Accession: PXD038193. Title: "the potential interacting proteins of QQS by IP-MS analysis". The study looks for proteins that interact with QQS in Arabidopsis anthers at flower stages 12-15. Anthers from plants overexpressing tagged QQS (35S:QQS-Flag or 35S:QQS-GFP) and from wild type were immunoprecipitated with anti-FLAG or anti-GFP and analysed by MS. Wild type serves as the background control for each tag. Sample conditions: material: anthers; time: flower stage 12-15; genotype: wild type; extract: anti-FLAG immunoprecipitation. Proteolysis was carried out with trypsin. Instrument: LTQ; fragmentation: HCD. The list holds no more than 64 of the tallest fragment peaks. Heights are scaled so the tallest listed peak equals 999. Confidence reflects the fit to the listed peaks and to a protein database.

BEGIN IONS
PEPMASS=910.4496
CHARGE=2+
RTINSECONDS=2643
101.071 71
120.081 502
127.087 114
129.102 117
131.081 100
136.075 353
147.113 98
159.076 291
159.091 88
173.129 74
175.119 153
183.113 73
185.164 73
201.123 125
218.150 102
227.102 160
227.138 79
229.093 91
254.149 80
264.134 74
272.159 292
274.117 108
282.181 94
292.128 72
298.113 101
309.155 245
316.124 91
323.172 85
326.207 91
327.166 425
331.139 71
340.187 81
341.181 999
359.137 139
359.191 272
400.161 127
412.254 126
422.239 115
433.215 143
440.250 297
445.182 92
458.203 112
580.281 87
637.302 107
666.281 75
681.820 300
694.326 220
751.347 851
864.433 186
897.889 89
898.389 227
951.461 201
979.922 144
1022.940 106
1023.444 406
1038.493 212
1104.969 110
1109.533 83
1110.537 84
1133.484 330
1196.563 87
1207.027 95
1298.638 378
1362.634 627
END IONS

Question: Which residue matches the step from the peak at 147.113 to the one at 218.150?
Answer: Between the peaks lies a gap of 71.037, matching alanine (A), for which the residue mass is 71.037.

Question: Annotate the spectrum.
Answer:
mz,ion
147.113,y1
218.150,y2
1362.634,y11
681.820,y11^2
159.076,b2
272.159,b3
359.191,b4
129.102,y1-H2O
201.123,y2-NH3
1298.638,y11-CH4SO
254.149,b3-H2O
341.181,b4-H2O
440.250,b5-H2O
131.081,a2
340.187,internal PEL
101.071,Imm-Q
159.091,Imm-W

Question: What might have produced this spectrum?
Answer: SALSVPELTQQM[Oxidation]WDAK (almost certain)

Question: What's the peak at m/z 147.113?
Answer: That peak, m/z 147.113, is y1: the last residue (K), charge 1+.

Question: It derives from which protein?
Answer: Tubulin beta-4 chain (TUBB4, P24636), residues 282 to 297; number of other genes with the same peptide: 3.

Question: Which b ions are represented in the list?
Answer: b2, b3 and b4.

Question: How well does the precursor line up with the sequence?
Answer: The m/z calculates to 910.4484, so the error is +1.3 ppm.